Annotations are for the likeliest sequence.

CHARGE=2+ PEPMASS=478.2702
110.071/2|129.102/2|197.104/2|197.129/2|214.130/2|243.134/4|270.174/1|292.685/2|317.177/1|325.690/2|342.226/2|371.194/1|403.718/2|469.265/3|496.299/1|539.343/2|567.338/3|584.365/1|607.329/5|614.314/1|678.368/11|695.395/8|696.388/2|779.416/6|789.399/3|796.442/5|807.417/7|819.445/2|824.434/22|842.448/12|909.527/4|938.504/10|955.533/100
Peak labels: 614.314: y6 | 214.130: b2 +GR | 342.226: b3 +K | 496.299: b5 +PG | 567.338: b6 +A | 695.395: b7 +Q | 824.434: b8 +E | 243.134: y2-H2O | 371.194: y3-H2O | 197.104: b2-NH3 | 678.368: b7-NH3 | 807.417: b8-NH3 | 403.718: b8-H2O^2 | 539.343: a6 | 796.442: a8 | 469.265: precursor-H2O^2 | 955.533: precursor
Putative peptide: GRKPGAQEI (very strong, 99%)
Modified residues: none; Calculated monoisotopic mass: 954.5247 Da; Neutral mass: 954.526 Da

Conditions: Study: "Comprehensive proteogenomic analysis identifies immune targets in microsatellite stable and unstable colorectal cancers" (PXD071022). The biological material was derived from Homo sapiens. These are peptides measured without any protease digest. Acquisition instrument: Orbitrap Ascend.